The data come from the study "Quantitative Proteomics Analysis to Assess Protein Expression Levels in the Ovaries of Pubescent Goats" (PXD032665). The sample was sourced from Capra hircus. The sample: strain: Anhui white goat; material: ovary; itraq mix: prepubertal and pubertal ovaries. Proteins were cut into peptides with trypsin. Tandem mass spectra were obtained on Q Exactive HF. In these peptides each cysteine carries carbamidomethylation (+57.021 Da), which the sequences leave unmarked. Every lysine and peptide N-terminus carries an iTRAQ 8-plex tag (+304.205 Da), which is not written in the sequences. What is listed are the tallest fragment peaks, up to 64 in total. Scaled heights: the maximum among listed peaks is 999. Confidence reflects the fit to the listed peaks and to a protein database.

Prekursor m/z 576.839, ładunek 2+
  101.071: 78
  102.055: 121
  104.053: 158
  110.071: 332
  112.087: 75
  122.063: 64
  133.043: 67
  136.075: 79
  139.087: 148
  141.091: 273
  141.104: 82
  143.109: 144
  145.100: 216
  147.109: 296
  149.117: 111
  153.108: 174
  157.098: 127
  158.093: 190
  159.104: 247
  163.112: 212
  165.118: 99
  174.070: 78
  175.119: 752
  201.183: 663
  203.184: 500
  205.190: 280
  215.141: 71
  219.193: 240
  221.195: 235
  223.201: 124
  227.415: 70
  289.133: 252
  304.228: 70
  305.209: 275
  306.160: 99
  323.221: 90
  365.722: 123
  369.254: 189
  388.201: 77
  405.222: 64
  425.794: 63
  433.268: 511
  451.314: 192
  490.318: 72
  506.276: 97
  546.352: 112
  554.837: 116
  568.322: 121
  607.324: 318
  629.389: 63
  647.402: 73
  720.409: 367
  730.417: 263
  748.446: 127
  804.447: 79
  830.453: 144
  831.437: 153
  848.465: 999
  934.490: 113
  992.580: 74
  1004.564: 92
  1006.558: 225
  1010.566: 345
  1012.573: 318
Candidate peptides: {"QLTTVMR": "99%"}
Formula: C42[13C]7H89N14[15N]O14S
Monoisotopic mass: 1151.6639 Da
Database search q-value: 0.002
Observed mass: 1151.663 Da
Order not shown by the fragments: none
Peak annotations:
101.07: immonium Q
104.05: immonium M
112.09: immonium R-NH3
158.09: y1-NH3
175.12: y1
289.13: y2-NH3
306.16: y2
388.20: y3-NH3
405.22: y3
433.27: b1
506.28: y4
546.35: b2
568.32: p-NH3^2
607.32: y5
629.39: b3-H2O
647.40: b3
720.41: y6
748.45: b4